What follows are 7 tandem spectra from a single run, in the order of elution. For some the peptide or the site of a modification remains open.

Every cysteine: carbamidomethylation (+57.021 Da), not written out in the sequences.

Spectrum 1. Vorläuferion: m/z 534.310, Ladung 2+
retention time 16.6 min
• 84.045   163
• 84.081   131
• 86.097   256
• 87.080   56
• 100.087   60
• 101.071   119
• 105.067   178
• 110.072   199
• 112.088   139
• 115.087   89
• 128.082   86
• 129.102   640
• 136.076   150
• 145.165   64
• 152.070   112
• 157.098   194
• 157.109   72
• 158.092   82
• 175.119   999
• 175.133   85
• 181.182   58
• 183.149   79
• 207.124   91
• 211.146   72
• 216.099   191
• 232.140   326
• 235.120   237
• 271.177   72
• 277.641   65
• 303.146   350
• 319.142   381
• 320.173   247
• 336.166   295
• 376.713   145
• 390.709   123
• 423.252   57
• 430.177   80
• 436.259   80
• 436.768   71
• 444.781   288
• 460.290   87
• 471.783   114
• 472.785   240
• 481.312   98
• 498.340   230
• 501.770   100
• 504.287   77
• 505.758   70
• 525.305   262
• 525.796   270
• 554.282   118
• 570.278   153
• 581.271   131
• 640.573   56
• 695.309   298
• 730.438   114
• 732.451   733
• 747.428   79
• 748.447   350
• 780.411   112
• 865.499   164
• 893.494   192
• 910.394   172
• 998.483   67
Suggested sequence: YRPH[Oxidation]PLLR
Certainty: very low
Lower-ranked matches: YRP[Oxidation]HPLLR [very low]
Localization is not certain.
Fragment ions for the leading candidate:
mz,ion
175.119,y1
303.146,b2-NH3
748.447,y6
525.796,parent-NH3(2+)
525.305,parent-H2O(2+)
86.097,imm(L/I)
320.173,b2
498.340,y4
110.072,imm(H)
893.494,b7
865.499,a7
570.278,b4
136.076,imm(Y)
112.088,imm(R-NH3)
390.709,b6(2+)
780.411,b6
481.312,y4-NH3
158.092,y1-NH3
157.109,y1-H2O
271.177,y2-NH3

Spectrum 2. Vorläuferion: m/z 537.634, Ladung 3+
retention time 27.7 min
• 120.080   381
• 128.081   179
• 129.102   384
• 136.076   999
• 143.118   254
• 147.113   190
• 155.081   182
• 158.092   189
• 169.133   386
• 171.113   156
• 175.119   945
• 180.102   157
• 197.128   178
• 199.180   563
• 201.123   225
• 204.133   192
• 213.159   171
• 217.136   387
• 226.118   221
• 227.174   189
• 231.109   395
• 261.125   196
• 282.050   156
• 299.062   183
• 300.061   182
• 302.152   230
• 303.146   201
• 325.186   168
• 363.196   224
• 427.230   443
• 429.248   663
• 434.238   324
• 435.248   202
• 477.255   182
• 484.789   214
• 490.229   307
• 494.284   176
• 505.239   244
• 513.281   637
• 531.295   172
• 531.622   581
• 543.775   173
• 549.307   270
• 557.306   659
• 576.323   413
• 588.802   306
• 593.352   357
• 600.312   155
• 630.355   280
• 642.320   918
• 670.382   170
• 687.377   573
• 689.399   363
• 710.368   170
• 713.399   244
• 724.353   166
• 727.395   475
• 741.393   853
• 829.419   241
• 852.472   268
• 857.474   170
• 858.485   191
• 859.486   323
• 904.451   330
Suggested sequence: RLGADEVYIVYRR at M+1
Certainty: very high
Lower-ranked matches: none
From protein: Glutamate synthase (NADPH), homotetrameric (gltA, B0MGB5) | Location: 301-313
Fragment ions:
mz,ion
136.076,imm(Y)
175.119,y1
642.320,b6
741.393,b7
513.281,b5
531.622,parent-NH3(3+)
727.395,y12(2+)
576.323,y4-NH3
593.352,y4
904.451,b8
549.307,y8(2+)
852.472,y6-NH3
143.118,internal LG-CO
713.399,a7
484.789,y7(2+)
435.248,y6(2+)
158.092,y1-NH3
477.255,y3-NH3
494.284,y3
531.295,parent-H2O(3+)
213.159,internal IV
724.353,b7-NH3
171.113,internal LG

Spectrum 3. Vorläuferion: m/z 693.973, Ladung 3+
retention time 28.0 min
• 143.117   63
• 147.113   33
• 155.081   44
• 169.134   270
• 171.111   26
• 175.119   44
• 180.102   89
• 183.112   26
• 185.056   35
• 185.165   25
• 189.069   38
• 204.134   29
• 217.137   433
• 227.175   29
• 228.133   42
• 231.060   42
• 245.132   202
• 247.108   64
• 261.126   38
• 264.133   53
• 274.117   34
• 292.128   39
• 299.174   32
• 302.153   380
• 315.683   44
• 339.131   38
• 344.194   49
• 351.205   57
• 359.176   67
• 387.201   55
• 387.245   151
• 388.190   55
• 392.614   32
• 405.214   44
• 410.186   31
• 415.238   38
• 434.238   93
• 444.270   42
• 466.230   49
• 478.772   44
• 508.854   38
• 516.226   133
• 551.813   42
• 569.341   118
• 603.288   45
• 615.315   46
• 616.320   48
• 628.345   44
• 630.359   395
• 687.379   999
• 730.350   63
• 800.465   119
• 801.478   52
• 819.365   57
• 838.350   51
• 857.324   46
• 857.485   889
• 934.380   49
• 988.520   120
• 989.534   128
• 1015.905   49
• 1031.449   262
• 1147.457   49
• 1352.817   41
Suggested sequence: QYLIDDANDPDSEHDFGK at M+1
Certainty: high
Lower-ranked matches: none
From protein: Glucose-1-phosphate adenylyltransferase (glgC, B0M9W0) | Location: 205-222
Fragment ions:
mz,ion
302.153,y5(2+)
1031.449,y9
516.226,y9(2+)
730.350,b6-H2O
819.365,y7
351.205,y3
388.190,b3-NH3
387.201,b3-H2O
264.133,a2
934.380,y8
466.230,y4
616.320,b5-H2O iso1
615.315,b5-H2O
603.288,y5
405.214,b3
292.128,b2
274.117,b2-H2O
147.113,y1
410.186,y7(2+)
204.134,y2

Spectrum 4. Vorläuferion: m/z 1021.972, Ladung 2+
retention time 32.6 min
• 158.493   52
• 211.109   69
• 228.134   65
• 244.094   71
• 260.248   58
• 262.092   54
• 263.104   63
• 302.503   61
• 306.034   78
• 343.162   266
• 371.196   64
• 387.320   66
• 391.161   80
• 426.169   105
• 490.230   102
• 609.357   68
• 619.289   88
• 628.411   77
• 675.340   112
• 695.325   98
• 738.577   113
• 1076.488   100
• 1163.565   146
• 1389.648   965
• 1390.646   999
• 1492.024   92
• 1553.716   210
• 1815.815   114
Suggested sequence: VQDFYPESGCALSGEQVR at M+1
Certainty: high
Lower-ranked matches: none
From protein: Uncharacterized protein (ANACAC_02883, B0MHC1) | Location: 179-196
Fragment ions:
mz,ion
1390.646,y13 iso1
1389.648,y13
343.162,b3
675.340,y6
426.169,internal DFY
490.230,b4
695.325,y13(2+)
391.161,internal QDF
244.094,internal QD
211.109,b2-NH3
228.134,b2
263.104,internal DF

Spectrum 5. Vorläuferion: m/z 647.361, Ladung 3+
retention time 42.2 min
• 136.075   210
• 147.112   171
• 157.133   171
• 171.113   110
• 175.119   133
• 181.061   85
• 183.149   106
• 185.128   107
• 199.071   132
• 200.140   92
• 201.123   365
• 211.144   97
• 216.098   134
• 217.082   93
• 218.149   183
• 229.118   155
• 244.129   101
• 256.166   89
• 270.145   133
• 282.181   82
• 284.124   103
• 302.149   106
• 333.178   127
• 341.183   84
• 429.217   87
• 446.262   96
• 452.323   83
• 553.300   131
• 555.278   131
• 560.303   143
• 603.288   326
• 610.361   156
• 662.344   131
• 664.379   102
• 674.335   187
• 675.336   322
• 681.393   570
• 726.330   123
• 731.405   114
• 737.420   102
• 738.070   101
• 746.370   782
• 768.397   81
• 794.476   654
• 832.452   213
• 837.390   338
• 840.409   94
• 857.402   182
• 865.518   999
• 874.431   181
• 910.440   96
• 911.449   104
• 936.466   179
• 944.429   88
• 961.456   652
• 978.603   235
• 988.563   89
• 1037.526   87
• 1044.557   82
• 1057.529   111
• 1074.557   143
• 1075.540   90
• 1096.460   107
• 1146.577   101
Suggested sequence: KPALAEALALSQADNLDAK at M+1
Certainty: very high
Lower-ranked matches: none
From protein: HDIG domain protein (ANACAC_02494, B0MFF9) | Location: 262-280
Fragment ions:
mz,ion
865.518,b9
746.370,y7
794.476,b8
961.456,y9
681.393,b7
201.123,y2-NH3
675.336,y6
978.603,b10
218.149,y2
857.402,y8-NH3
874.431,y8
147.112,y1
157.133,internal AL-CO
610.361,b6
229.118,internal LD
1074.557,y10
560.303,y5
216.098,internal SQ
553.300,internal PALAEA
333.178,y3
1057.529,y10-NH3
185.128,internal AL
664.379,b7-NH3
446.262,y4
200.140,y2-H2O
256.166,internal ALA
944.429,y9-NH3
282.181,internal PAL

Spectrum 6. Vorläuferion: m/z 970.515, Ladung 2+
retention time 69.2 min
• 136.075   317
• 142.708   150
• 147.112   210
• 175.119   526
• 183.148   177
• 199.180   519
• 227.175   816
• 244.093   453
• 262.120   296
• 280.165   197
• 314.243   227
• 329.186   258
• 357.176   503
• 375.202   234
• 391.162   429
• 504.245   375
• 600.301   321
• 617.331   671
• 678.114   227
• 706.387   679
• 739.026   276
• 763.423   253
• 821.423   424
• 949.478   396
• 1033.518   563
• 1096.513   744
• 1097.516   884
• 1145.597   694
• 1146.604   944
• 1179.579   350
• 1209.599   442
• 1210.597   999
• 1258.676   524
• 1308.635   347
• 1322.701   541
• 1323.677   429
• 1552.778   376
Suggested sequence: ILFNEIIM[Oxidation]QDLGFVDR at M+1
Certainty: high
Lower-ranked matches: none
From protein: DNA-directed RNA polymerase subunit beta' (rpoC, B0MHE6) | Location: 570-585
Fragment ions:
mz,ion
1210.597,y10 iso1
1146.604,y10-CH4SO iso1
1097.516,y9 iso1
227.175,b2
1096.513,y9
1145.597,y10-CH4SO
706.387,y6
617.331,b5
1322.701,y11
175.119,y1
1258.676,y11-CH4SO
199.180,a2
357.176,internal NEI
1209.599,y10
391.162,internal FNE
821.423,y7
949.478,y8
504.245,internal LFNE
600.301,b5-NH3
375.202,internal LFN

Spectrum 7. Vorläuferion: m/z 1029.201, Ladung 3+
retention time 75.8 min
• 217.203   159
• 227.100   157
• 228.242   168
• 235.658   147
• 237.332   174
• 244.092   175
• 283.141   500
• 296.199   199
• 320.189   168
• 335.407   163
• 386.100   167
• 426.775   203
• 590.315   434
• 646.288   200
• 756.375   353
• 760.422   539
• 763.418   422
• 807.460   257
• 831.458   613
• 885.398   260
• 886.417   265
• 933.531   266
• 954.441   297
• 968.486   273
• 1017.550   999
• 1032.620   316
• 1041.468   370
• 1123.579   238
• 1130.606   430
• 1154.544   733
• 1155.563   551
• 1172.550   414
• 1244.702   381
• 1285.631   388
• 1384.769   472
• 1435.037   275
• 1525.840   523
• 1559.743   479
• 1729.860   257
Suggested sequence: AADHTFIESSIIADSPGQLLWAGIGDALSK at M+2
Certainty: high
Lower-ranked matches: none
From protein: Glycerol dehydrogenase (ANACAC_02203, B0MFV3) | Location: 172-201
Fragment ions:
mz,ion
1017.550,y10
1154.544,b11-H2O
831.458,y9
760.422,y8
1525.840,y15
283.141,internal PGQ
590.315,y6
1130.606,y11
763.418,y15(2+)
1172.550,b11
1285.631,b12
1041.468,b10-H2O
756.375,b7
954.441,b9-H2O
968.486,b19-H2O(2+)
885.398,b8
244.092,internal GDA

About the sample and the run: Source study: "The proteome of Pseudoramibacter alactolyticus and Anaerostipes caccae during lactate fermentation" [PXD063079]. Species listed for the study: Anaerostipes caccae and Pseudoramibacter alactolyticus. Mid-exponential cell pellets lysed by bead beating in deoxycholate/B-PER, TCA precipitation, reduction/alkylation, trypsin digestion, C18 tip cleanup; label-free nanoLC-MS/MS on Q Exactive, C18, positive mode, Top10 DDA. Experimental condition: material: cells; time: mid-exponential phase. Digestion protease: trypsin. Run on Q Exactive, fragmented with HCD.